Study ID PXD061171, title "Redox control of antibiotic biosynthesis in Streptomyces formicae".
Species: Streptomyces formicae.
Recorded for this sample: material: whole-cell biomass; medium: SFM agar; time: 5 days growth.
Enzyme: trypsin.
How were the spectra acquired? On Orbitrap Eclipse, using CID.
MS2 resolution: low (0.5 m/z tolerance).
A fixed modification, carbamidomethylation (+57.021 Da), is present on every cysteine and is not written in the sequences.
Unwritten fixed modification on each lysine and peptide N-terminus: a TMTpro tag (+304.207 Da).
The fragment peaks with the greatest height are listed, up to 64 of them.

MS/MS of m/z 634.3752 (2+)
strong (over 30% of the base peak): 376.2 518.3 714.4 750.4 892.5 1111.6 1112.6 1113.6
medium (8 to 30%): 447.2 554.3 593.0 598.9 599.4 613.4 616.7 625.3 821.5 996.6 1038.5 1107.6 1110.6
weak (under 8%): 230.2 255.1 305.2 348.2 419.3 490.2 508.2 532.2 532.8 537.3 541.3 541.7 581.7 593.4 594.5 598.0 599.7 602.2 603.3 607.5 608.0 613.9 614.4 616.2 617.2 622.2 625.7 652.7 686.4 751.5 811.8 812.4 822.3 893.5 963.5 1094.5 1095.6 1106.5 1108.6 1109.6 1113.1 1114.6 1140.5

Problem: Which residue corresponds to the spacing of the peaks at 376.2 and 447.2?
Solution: The gap comes to 71.0. The residue that fits is alanine (A), residue mass 71.0.

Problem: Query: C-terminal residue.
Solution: Arginine, written R.

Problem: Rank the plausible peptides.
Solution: AAAPVPGGAPR
Reliability: 99%

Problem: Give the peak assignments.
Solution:
255.1  y2-NH3
348.2  a1
376.2  b1
419.3  a2
447.2  b2
518.3  b3
537.3  y6-NH3
554.3  y6
625.3  prec-H2O(2+)
714.4  b5
750.4  y8
751.5  y8 13C
821.5  y9
892.5  y10
893.5  y10 13C
996.6  b9

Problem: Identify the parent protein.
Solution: Uncharacterized protein (KY5_5208c, A0A291QFD5), residues 57 to 67.